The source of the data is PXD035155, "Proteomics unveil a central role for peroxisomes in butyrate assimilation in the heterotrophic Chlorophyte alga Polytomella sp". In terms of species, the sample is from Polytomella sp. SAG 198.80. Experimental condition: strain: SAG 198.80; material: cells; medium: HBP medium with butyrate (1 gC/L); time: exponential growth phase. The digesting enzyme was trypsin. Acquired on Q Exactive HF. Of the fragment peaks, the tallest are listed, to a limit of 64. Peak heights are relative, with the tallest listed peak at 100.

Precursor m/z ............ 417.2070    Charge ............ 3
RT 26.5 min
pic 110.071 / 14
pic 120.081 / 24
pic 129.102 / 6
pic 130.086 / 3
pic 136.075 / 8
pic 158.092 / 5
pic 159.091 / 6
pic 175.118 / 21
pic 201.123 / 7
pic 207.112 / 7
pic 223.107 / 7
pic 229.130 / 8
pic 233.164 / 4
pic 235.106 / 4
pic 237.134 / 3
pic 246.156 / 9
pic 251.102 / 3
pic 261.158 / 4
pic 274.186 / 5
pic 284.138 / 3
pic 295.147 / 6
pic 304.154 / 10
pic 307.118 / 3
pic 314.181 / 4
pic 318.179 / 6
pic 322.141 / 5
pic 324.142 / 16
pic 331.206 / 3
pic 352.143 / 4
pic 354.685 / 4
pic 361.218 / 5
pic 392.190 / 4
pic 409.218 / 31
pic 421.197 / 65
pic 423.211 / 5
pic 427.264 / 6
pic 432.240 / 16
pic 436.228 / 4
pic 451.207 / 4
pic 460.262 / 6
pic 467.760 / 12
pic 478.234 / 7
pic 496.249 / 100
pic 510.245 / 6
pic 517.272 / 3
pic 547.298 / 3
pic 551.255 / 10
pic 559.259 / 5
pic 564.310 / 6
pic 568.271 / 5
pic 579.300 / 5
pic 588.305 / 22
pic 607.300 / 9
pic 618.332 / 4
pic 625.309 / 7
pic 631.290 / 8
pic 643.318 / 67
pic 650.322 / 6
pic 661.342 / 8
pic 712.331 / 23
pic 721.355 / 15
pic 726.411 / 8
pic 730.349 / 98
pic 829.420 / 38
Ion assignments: y1 +R 175.118, y2 +A 246.156, y3 +Y 409.218, y4 +S 496.249, y5 +F 643.318, y6 +S 730.349, y7 +V 829.420, b2 +PW 284.138, b3 +H 421.197, b5 +VS 607.300, b5++ 304.154, y1-NH3 158.092, y2-NH3 229.130, y3-NH3 392.190, y4-H2O 478.234, y5-H2O 625.309, y9-NH3++ 568.271, b5-H2O++ 295.147, a5 579.300, int(SF-CO) 207.112, int(SY-CO) 223.107, int(SF) 235.106, int(HV) 237.134, int(SY) 251.102, int(SFS) 322.141, int(WH) 324.142, int(WHV) 423.211, int(WHVS) 510.245, immonium H 110.071, immonium F 120.081, immonium Y 136.075, immonium W 159.091
Best match: PWHVSFSYAR - confident
Modifications: none
Molecular formula: C60H80N16O14
Precursor error: -3.9 ppm
Matched intensity: 73%
Bonds covered: 8 of 9
Peptide ends: one end was not made by the enzyme